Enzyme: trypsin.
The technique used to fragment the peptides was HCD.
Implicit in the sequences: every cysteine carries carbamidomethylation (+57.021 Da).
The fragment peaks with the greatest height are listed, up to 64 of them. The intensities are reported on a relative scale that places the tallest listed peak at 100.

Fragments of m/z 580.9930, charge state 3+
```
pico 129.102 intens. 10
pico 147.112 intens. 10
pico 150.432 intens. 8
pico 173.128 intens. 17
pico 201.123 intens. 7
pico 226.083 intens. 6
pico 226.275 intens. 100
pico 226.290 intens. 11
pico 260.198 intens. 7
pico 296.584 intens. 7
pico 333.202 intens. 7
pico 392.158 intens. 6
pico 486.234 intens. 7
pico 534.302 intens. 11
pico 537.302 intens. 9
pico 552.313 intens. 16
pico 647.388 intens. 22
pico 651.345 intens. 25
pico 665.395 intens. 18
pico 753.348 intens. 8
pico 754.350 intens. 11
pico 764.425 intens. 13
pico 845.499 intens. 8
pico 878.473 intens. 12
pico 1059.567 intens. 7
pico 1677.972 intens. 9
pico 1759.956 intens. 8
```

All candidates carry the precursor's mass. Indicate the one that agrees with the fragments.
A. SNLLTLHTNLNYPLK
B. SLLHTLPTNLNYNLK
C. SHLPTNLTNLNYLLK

Which one? B, SLLHTLPTNLNYNLK. b and y ions that find a matching peak: 2 for A, 10 for B and 2 for C.

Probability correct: 0.99
Assignments: 129.10 (y1-H2O), 147.11 (y1), 173.13 (a2), 201.12 (b2), 260.20 (y2), 333.20 (b6++), 392.16 (int. NYN), 534.30 (b5-H2O), 537.30 (y4), 552.31 (b5), 647.39 (b6-H2O), 651.35 (y5), 665.40 (b6), 764.43 (y6), 878.47 (y7)